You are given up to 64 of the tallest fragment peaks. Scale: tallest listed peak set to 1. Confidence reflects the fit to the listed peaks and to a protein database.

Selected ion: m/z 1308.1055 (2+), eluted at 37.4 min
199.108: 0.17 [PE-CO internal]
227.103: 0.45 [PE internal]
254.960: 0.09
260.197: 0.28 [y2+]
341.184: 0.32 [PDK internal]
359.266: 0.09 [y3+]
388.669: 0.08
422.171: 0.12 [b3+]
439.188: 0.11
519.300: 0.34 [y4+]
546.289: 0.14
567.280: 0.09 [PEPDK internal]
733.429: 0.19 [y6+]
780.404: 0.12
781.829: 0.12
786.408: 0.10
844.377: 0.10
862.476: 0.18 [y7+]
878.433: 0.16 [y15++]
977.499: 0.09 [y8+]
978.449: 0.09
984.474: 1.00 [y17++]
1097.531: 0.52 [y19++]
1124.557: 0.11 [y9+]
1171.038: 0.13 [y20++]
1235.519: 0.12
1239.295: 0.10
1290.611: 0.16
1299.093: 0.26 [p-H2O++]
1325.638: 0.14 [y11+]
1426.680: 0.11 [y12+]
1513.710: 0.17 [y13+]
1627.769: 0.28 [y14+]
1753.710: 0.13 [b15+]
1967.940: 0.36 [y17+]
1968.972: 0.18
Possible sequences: {"[-17.0265]-QYFPEPDKNSTSNFDETLC[+57.0215]VLK": "99%"}
Modified residues: cyclisation to pyroglutamate on the N-terminus and carbamidomethylation on C19; Chemical formula: C116H171N27O40S; Monoisotopic mass: 2614.1897 Da; Bond coverage: 15 of 21

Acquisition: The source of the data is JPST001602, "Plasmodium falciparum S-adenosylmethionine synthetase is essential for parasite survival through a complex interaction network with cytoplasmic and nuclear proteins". Experimental condition: organism: Plasmodium falciparum; strain: NF54; extract: streptavidin pull-down of biotinylated proteins; method: nanoLC-MS/MS Orbitrap Exploris 480 DDA positive mode. Digestion of the proteins employed trypsin. Which fragmentation method? HCD.